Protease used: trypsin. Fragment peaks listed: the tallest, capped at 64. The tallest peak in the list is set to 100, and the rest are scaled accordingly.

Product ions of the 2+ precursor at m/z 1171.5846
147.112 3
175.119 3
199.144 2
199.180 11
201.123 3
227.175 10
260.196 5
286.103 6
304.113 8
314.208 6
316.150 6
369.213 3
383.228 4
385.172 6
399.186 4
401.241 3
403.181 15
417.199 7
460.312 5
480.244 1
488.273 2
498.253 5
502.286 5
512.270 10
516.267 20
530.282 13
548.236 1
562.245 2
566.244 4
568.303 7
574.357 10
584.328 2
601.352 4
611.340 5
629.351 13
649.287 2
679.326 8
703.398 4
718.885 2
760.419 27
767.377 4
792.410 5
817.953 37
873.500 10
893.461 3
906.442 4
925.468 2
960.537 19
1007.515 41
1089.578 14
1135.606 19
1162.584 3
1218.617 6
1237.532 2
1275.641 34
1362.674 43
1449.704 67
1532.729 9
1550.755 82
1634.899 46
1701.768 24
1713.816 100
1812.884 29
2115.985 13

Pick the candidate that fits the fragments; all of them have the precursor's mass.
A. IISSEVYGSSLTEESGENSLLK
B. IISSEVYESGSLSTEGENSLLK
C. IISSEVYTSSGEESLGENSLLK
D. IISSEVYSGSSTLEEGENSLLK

C, that is, IISSEVYTSSGEESLGENSLLK.

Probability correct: 99%
Fragment ions: y16 = 1713.82, y15 = 1550.76, y14 = 1449.70, y13 = 1362.67, y12 = 1275.64, y17 = 1812.88, y7 = 760.42, y9 = 960.54, internal SSEV = 403.18, y10 = 1089.58, b6 = 629.35, b5 = 530.28, y20 = 2115.99, a2 = 199.18, y8 = 873.50, b2 = 227.18, b5-H2O = 512.27, y5 = 574.36, y15-H2O = 1532.73, internal SSE = 304.11, internal ISSE = 417.20, y11 = 1218.62, b3 = 314.21, internal SEV = 316.15, internal SSE-H2O = 286.10, y4 = 460.31, a5 = 502.29, b7 = 792.41, b6-H2O = 611.34, y2 = 260.20, a6 = 601.35, y6 = 703.40, b4-H2O = 383.23, internal IS = 201.12, b4 = 401.24, b8 = 893.46, parent-H2O++ = 1162.58, y1 = 147.11